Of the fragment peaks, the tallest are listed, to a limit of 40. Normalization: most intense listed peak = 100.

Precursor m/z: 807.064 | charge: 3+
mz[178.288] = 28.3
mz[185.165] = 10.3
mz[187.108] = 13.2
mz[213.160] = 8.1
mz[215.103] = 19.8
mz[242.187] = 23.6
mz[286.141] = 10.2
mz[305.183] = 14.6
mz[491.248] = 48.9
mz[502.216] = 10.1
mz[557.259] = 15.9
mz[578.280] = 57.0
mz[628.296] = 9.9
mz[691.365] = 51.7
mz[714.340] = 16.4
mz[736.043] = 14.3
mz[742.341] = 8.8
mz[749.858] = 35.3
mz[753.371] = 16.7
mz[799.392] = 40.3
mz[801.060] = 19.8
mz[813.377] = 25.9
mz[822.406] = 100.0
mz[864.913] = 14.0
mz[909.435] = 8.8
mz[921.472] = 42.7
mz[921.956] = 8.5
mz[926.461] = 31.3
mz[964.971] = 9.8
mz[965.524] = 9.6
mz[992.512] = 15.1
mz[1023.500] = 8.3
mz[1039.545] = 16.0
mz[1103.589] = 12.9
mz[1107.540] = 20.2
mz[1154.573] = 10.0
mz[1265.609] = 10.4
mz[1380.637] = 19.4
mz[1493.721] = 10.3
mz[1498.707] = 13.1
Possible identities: {"AE[+14.0157]AGDVANAILDGTDAVMLSGESAK": "85%", "other": "15%"}
PTMs: methylation on E2 | Elemental formula: C100H167N27O40S | Share of listed intensity explained: 71% | Cleavages seen: 17 of 24 | Organism: Escherichia coli | Order not shown by the fragments: A1-E2, G4-V6, G13-T14, G21-E22, S23-K25
Labelled peaks:
305.18: y_3
491.25: y_5
578.28: y_6
691.37: y_7
822.41: y_8
921.47: y_9
992.51: y_10
1107.54: y_11
1265.61: y_13
1380.64: y_14
1493.72: y_15
215.10: b_2
286.14: b_3
557.26: b_6
628.30: b_7
742.34: b_8
813.38: b_9
926.46: b_10
1039.55: b_11
1154.57: b_12
1498.71: b_16
909.44: b_10-NH3
187.11: a_2
714.34: a_8
801.06: precursor-H2O+++

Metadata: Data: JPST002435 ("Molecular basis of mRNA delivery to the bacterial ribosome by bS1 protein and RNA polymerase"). The sample was taken from Escherichia coli. Proteins were cut into peptides with trypsin. MS instrument: Orbitrap Fusion Lumos | fragmentation: HCD.